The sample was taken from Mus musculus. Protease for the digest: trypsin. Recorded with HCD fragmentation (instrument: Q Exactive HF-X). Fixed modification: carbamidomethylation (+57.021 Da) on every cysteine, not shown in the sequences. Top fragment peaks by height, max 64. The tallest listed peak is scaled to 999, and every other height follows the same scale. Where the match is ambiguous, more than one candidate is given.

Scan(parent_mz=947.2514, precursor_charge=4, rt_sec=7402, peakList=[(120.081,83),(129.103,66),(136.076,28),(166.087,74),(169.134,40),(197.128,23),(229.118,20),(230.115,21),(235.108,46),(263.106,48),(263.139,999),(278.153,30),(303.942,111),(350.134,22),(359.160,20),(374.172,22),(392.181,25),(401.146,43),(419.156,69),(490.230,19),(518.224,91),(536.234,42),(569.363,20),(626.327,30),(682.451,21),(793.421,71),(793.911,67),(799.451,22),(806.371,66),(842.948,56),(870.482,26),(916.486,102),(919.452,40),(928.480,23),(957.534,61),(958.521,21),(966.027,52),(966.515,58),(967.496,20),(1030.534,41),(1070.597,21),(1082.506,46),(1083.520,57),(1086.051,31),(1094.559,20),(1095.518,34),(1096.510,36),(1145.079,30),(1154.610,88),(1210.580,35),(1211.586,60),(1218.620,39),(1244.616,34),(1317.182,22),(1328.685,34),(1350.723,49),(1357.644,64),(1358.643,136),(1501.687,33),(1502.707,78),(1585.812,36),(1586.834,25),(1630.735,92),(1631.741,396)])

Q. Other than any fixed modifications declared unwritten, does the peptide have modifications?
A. No, nothing to report.

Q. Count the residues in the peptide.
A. A total of 34 residues.

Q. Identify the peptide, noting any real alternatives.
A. IKVLDINDNEPVFTQEVFVGSIEELSAAHTLVMK
Confidence: 99%

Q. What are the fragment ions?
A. 120.081 [immonium F]; 129.103 [y1-H2O]; 230.115 [internal SAA]; 278.153 [y2]; 569.363 [b5]; 626.327 [b11++]; 682.451 [b6]; 793.421 [y15++]; 799.451 [y7]; 842.948 [y16++]; 870.482 [y8]; 916.486 [y17++]; 919.452 [b16-H2O++]; 928.480 [b16++]; 957.534 [y9]; 966.027 [y18++]; 1030.534 [y19++]; 1070.597 [y10]; 1086.051 [y20-NH3++]; 1094.559 [y20++]; 1145.079 [y21++]; 1154.610 [b10]; 1218.620 [y22++]; 1328.685 [y12]; 1350.723 [b12]; 1585.812 [y15]
Probably co-isolated: DFSSVFQYLREEEPF (2+, m/z 946.94): 166.087 [y1]; 263.139 [y2]; 350.134 [b3]; 392.181 [y3]; 536.234 [b5]; 806.371 [y6]; 1082.506 [y8]; 1357.644 [y10]; 1501.687 [b12]; 1630.735 [b13]